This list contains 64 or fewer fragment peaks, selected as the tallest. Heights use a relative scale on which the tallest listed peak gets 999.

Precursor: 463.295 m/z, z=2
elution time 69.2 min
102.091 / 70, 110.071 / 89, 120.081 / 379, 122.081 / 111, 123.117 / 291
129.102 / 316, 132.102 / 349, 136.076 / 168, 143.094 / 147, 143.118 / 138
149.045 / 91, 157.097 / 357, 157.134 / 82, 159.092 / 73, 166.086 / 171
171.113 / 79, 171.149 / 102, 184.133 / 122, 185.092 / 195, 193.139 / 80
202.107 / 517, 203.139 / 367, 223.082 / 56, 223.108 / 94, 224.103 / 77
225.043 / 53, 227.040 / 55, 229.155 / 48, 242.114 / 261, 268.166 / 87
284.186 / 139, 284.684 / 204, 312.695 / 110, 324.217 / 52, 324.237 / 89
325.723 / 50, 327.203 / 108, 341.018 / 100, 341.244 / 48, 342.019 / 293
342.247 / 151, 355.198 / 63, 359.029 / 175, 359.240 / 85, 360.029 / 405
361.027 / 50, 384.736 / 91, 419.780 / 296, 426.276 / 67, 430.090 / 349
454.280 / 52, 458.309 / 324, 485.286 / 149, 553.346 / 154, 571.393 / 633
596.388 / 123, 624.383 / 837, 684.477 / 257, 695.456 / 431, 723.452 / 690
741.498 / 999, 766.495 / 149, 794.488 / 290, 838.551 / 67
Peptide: SPGLLVRAL [very high]
PTMs: none; Elemental formula: C42H76N12O11; Theoretical neutral mass: 924.5757 Da; Matched intensity: 48%; Bond coverage: 8 of 8; Residues the ladder does not order: none
Fragment matches:
  132.102 y1
  143.118 int(GL-28)
  157.097 a2
  171.113 int(GL)
  185.092 b2
  203.139 y2
  224.103 b3-18
  242.114 b3
  268.166 int(PGL)
  327.203 a4
  355.198 b4
  359.240 y3
  419.780 y8(2+)
  458.309 y4
  571.393 y5
  684.477 y6
  695.456 a7
  723.452 b7
  741.498 y7
  766.495 a8
  794.488 b8
  838.551 y8

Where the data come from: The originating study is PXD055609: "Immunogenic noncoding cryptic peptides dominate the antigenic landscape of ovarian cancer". Biological source: Homo sapiens. The study asks whether HLA class I presents immunogenic cryptic peptides from noncoding genomic regions in ovarian cancer. HLA-I immunopeptidomics combined with RNA sequencing was applied to five metastatic ovarian tumors, and prioritized cryptic peptides were tested for stimulation of autologous CD8+ T cells. Experimental condition: clinical group: metastatic ovarian cancer; extract: HLA class I immunopeptidome. The peptides were measured without protease digestion. Fragmentation: HCD; instrument: Orbitrap Eclipse.